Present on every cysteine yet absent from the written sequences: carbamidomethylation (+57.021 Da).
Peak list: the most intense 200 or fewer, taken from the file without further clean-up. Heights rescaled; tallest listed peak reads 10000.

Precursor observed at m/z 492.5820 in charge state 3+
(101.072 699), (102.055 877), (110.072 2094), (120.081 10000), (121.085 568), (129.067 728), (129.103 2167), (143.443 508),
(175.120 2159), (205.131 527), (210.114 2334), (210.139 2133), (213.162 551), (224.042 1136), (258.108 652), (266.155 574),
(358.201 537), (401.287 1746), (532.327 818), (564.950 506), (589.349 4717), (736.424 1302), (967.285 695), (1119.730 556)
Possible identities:
#1 HKTEDEFGMILR 90%
Modifications: none
Theoretical neutral mass: 1474.7238 Da
Error: +0.2 ppm
Explained intensity: 63%
Cleavages seen: 5 of 11
Species: Bacillus subtilis
Observed mass: 1474.724 Da
Order not fixed by the main ion series: H1-E6
Explained peaks:
102.055,imm E
110.072,imm H
120.081,imm F
121.085,imm F 13C
175.120,y1
401.287,y3
532.327,y4
589.349,y5
736.424,y6

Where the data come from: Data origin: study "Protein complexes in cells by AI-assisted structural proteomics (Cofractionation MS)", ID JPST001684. Material from Bacillus subtilis subsp. subtilis str. 168 was analysed. B. subtilis 168 cells crosslinked in cell with DSSO or untreated, lysed, native size-exclusion co-fractionation, trypsin digestion, C18 cleanup; label-free LC-MS/MS on Q Exactive HF with Ultimate 3000, 90 min gradient; MaxQuant peak lists. Experimental condition: strain: 168. Protein digestion was performed with trypsin.